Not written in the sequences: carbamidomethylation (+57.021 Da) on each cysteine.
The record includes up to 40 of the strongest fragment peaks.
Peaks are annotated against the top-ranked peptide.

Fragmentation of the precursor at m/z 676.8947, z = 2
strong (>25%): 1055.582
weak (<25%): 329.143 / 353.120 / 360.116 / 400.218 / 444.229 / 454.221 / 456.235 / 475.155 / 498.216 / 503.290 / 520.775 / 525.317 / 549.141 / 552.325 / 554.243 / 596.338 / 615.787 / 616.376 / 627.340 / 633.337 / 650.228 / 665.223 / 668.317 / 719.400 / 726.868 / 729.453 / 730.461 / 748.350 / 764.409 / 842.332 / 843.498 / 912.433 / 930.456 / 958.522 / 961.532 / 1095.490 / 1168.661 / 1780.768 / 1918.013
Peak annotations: 1055.582: y9; 616.376: y5; 843.498: y7; 1168.661: y10; 503.290: y4; 958.522: y8; 729.453: y6; 719.400: b7-H2O
Call: ALLPDNILSQIR
Probability correct: 99%
Modifications: none | Chemical formula: C60H105N17O18 | Monoisotopic mass: 1351.7823 Da | Precursor error: -5.5 ppm | Explained intensity: 53% | Bonds covered: 7 of 11 | From protein: Nesprin-2 (Syne2, Q6ZWQ0) | Protein's organism: Mus musculus | Neutral mass: 1351.775 Da | Cleavage: one end was not made by the enzyme | Stretches of unproven order: A1-L2, S9-R12

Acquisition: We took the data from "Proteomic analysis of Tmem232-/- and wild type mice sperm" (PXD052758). The sample derives from Mus musculus. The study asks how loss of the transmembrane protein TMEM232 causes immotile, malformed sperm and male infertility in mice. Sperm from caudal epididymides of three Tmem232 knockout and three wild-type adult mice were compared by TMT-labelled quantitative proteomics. Experimental condition: material: sperm from caudal epididymis; time: 8 weeks old; multiplexed genotypes: Tmem232 knockout and wild type. The proteins underwent trypsin digestion. The mass spectrometer was timsTOF Pro. Where isotope peaks gave a fragment's charge, it was converted to its singly charged m/z.